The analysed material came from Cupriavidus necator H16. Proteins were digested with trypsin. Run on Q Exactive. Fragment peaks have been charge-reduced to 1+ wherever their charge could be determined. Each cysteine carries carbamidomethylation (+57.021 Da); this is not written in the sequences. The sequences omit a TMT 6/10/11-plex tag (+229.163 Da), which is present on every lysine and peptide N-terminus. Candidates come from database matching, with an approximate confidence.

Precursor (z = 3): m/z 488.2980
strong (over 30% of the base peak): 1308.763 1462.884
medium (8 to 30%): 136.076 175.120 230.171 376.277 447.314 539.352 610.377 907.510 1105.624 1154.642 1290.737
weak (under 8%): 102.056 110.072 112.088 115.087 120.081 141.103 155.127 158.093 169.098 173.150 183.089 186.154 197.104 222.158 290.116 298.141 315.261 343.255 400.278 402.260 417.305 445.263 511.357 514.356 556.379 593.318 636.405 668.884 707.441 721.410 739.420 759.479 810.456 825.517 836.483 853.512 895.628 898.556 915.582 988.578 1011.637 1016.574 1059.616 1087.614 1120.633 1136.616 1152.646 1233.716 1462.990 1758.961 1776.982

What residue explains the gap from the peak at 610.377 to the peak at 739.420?
The observed gap, 129.043, agrees with the residue mass of glutamate (E), 129.043.

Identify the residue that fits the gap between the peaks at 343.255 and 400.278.
The distance between the peaks is 57.023, which fits the residue mass of glycine (G), 57.021.

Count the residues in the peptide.
It contains 9 residues.

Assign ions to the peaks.
376.277 y_1 +K, 447.314 y_2 +A, 610.377 y_3 +Y, 739.420 y_4 +E, 810.456 y_5 +A, 907.510 y_6 +P, 1120.633 y_8 +GR, 343.255 b_1 +L, 400.278 b_2 +G, 556.379 b_3 +R, 853.512 b_6 +PAE, 1016.574 b_7 +Y, 1087.614 b_8 +A, 721.410 y_4-H2O, 539.352 b_3-NH3, 636.405 b_4-NH3, 707.441 b_5-NH3, 836.483 b_6-NH3, 315.261 a_1, 825.517 a_6, 988.578 a_7, 1059.616 a_8, 1462.884 precursor, 298.141 PAE internal, 102.056 imm E, 112.088 imm R-NH3, 136.076 imm Y, 230.171 cleaved tag

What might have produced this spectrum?
LGRPAEYAK
Reliability: 0.99

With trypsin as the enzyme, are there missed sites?
No site was missed.

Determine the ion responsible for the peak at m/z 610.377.
m/z 610.377 is assigned as y_3, that is, the last 3 residues (YAK), charge 1+.

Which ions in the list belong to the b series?
b1, b2, b3, b6, b7 and b8.